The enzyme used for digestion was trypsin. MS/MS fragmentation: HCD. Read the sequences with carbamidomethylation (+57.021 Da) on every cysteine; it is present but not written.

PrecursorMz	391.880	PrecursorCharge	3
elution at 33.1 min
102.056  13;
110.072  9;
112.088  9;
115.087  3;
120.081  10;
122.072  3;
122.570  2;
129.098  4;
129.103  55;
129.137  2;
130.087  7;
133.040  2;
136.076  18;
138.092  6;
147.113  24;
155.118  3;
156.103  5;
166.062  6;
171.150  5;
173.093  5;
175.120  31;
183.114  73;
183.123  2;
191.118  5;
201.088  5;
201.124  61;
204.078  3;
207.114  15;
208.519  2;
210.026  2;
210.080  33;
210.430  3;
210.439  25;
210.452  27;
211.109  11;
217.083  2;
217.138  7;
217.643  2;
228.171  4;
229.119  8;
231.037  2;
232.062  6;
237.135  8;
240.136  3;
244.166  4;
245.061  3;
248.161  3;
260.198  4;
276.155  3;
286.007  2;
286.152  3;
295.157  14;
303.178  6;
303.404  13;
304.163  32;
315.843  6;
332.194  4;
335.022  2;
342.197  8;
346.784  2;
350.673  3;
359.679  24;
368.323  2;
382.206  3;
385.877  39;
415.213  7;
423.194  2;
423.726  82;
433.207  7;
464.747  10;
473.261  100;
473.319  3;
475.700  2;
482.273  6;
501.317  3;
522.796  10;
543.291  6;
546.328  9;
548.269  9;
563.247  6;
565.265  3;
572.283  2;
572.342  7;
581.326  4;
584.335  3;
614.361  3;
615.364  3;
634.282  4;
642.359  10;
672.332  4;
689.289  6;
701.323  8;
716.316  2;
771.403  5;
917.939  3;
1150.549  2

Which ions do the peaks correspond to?
175.120 y1 +R
304.163 y2 +E
433.207 y3 +E
295.157 y4^2 +R
359.679 y5^2 +E
423.726 y6^2 +K
473.261 y7^2 +V
315.843 y7^3
522.796 y8^2 +V
229.119 b2 +EV
286.152 y2-H2O
572.283 y4-NH3
701.323 y5-NH3
350.673 y5-H2O^2
415.213 y6-NH3^2
464.747 y7-NH3^2
211.109 b2-H2O
102.056 a1
201.124 a2
385.877 parent-H2O^3
228.171 internal VK
543.291 internal KERE
112.088 Imm-R-NH3

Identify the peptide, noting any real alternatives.
* EVVKEREER (0.99)